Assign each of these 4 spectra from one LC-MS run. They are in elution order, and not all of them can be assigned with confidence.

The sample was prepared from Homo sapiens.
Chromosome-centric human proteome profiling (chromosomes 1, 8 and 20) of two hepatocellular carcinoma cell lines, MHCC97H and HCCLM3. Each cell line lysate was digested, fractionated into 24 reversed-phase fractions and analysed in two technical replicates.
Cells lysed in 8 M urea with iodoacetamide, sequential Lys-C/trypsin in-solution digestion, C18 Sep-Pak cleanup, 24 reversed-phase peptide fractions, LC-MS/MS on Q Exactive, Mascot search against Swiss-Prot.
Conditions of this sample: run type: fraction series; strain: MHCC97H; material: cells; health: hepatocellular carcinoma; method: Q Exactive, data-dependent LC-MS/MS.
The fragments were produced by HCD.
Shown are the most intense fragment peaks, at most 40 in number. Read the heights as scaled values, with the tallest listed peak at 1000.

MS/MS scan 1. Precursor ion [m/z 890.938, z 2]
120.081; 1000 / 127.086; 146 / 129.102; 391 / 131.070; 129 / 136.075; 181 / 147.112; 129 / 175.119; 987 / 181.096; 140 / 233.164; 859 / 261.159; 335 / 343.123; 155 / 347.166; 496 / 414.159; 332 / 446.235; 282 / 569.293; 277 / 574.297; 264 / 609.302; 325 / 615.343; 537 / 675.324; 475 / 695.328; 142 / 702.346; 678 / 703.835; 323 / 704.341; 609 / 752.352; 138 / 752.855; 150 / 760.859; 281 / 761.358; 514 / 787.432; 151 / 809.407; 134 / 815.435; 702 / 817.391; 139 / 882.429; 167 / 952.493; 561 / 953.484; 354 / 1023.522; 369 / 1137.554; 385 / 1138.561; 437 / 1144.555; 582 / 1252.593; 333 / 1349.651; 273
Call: FINGPN[+0.9840]NAHIQQVGDR, 75% or FINGPNN[+0.9840]AHIQQVGDR, 25%
Fragment annotation under the best match: 175.119 y1 | 347.166 y3 | 446.235 y4 | 574.297 y5 | 702.346 y6 | 815.435 y7 | 952.493 y8 | 1023.522 y9 | 1137.554 y10 | 569.293 y10++ | 1252.593 y11 | 1349.651 y12 | 675.324 y12++ | 703.835 y13++ | 760.859 y14++ | 817.391 y15++ | 261.159 b2 | 695.328 y13-NH3++ | 752.352 y14-NH3++ | 233.164 a2 | 882.429 p-NH3++ | 120.081 imm(F) | 752.855 y14-NH3++ isotope | 761.358 y14++ isotope | 1138.561 y10 isotope

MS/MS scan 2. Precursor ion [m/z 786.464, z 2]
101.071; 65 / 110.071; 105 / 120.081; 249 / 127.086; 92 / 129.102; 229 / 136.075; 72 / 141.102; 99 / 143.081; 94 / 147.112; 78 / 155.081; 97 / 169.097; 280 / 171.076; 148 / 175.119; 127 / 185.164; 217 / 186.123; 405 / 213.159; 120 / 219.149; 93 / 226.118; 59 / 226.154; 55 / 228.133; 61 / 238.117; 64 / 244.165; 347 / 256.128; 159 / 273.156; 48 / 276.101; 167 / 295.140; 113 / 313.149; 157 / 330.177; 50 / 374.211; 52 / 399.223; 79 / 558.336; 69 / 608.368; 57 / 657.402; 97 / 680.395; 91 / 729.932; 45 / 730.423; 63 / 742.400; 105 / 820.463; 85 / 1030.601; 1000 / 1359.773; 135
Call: IVGTK[+43.0058]PLYVALAQR, 50% or [+43.0058]-IVGTKPLYVALAQR, 50%
Protein match: Polyadenylate-binding protein 1-like (PABPC1L, Q4VXU2)
Fragment annotation under the best match: 175.119 y1 | 374.211 y3 | 558.336 y5 | 657.402 y6 | 820.463 y7 | 1030.601 y9 | 1359.773 y12 | 680.395 y12++ | 729.932 y13++ | 213.159 b2 | 185.164 a2 | 330.177 int(GTK[+43.0058]) | 101.071 imm(Q) | 136.075 imm(Y)

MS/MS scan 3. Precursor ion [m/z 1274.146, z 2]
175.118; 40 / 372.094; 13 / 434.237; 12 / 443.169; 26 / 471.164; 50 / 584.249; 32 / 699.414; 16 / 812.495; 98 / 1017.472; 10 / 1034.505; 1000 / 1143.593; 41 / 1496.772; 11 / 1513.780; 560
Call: PEYLN[+0.9840]FIRGVVDSEDLPLNISR, 45% or PEYLNFIRGVVDSEDLPLNISR via the M+1 peak, 15% or other, 40%
Fragment annotation under the best match: 175.118 y1 | 699.414 y6 | 812.495 y7 | 1143.593 y10 | 1513.780 y14

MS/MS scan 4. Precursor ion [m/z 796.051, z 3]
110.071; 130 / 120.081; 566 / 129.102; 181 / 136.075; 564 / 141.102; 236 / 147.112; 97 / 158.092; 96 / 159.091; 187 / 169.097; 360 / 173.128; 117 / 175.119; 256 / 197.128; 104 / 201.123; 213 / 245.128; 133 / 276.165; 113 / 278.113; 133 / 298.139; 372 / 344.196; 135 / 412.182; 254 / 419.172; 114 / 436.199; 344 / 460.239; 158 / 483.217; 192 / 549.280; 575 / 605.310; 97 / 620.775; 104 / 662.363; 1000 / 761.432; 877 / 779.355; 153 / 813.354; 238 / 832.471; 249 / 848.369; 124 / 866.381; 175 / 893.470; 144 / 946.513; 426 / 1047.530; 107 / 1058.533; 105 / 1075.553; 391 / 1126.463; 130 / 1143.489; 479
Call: [+43.0058]-FPVFNMSYNPAENAVLLC[+57.0215]TR, 90%
Theoretical neutral mass: 2385.1246 Da; Backbone bonds with an ion: 12 of 19; Protein match: Coatomer subunit alpha (COPA, P53621)
Fragment annotation: 175.119 y1 | 276.165 y2 | 436.199 y3 | 549.280 y4 | 662.363 y5 | 761.432 y6 | 832.471 y7 | 946.513 y8 | 1075.553 y9 | 779.355 b6 | 866.381 b7 | 1143.489 b9 | 158.092 y1-NH3 | 419.172 y3-NH3 | 1058.533 y9-NH3 | 848.369 b7-H2O | 1126.463 b9-NH3 | 141.102 int(PA-CO) | 169.097 int(PA) | 197.128 int(PV) | 278.113 int(YN) | 298.139 int(PAE) | 344.196 int(PVF) | 412.182 int(NPAE) | 483.217 int(PAENA) | 120.081 imm(F) | 136.075 imm(Y)